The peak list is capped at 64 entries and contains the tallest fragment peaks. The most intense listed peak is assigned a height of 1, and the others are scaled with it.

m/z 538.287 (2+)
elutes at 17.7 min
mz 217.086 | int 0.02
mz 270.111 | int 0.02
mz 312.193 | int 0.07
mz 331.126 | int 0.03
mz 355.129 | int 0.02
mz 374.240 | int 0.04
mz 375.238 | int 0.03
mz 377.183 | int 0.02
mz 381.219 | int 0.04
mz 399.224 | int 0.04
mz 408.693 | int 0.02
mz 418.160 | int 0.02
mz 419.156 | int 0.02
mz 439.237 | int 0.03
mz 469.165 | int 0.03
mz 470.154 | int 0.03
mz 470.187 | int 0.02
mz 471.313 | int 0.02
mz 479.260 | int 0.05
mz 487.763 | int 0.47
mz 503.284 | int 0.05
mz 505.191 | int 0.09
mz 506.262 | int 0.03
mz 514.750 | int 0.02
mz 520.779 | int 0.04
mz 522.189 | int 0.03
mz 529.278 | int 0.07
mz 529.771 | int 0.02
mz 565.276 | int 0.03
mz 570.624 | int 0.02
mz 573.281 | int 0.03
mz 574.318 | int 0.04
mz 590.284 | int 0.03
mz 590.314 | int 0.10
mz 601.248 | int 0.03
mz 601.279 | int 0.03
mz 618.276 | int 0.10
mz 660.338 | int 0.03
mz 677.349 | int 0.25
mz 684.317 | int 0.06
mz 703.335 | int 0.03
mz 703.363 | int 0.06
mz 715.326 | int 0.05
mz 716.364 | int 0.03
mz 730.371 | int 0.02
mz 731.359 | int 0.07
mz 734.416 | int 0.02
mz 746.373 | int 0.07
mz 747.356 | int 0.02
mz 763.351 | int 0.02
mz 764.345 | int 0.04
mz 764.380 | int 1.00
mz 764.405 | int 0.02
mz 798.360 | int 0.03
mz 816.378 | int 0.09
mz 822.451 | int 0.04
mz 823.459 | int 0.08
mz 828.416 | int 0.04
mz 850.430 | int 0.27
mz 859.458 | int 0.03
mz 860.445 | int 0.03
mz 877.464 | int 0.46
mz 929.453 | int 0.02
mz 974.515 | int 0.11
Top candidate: TPLSSSENIK [99%]
Calculated mass: 1074.5557 Da; Intensity explained: 67%; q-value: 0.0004; Stretches of unproven order: none
Explained peaks: 374.240 is y3, 503.284 is y4, 590.314 is y5, 677.349 is y6, 764.380 is y7, 877.464 is y8, 439.237 is y8^2, 974.515 is y9, 487.763 is y9^2, 312.193 is b3, 399.224 is b4, 573.281 is b6, 816.378 is b8, 929.453 is b9, 746.373 is y7-H2O, 747.356 is y7-NH3, 859.458 is y8-H2O, 860.445 is y8-NH3, 381.219 is b4-H2O, 684.317 is b7-H2O, 798.360 is b8-H2O, 529.278 is p-H2O^2, 529.771 is p-NH3^2, 331.126 is internal SEN, 418.160 is internal SSEN, 601.279 is internal PLSSSE

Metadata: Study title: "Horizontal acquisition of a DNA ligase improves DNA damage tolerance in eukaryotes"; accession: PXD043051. Species: Adineta vaga. Recorded for this sample: material: whole animal soluble protein extract. enzyme=trypsin. Measured on timsTOF Pro.